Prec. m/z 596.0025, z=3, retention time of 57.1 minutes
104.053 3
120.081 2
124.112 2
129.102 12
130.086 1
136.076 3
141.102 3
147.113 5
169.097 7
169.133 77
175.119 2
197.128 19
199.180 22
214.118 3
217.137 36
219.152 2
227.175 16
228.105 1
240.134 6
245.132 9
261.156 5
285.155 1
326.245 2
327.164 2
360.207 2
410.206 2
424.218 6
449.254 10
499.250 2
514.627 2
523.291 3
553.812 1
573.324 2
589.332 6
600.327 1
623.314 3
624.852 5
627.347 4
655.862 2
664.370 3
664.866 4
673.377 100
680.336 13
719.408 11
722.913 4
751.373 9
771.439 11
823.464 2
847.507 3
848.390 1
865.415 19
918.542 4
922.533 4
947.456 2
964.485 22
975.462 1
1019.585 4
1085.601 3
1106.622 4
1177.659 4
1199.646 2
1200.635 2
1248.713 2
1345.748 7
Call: LMPVPAASTAKPVVYNK
Probability: 99%
Mods: none
Error: -0.1 ppm
Explained intensity: 70%
Order taken from the database: L1-M2, P12-V13
Ions assigned:
104.05	imm. M
129.10	y1-H2O
130.09	y1-NH3
136.08	imm. Y
141.10	PA-CO internal
147.11	y1
169.10	PA internal
169.13	PV-CO internal
197.13	PV internal
217.14	a2
240.13	PAA internal
245.13	b2
261.16	y2
327.16	PAAS internal
360.21	y6^2+
424.22	y3
499.25	PAASTA internal
514.63	y15^3+
523.29	y4
553.81	y10^2+
589.33	y11^2+
624.85	y12^2+
664.37	y13-H2O^2+
664.87	y13-NH3^2+
673.38	y13^2+
719.41	y6
722.91	y14^2+
771.44	y15^2+
847.51	y7
918.54	y8
1019.59	y9
1106.62	y10
1177.66	y11
1345.75	y13
Probably co-isolated: LIVNAGGEYVR, 2+, precursor 595.83. Ions: y1 175.12, b2 227.18, b3 326.25, y5 623.31, y6 680.34, y7 751.37, y8 865.42, y9 964.49

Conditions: Cleavage enzyme: trypsin. For these measurements the instrument was Orbitrap Exploris 480 and fragmentation was done by HCD.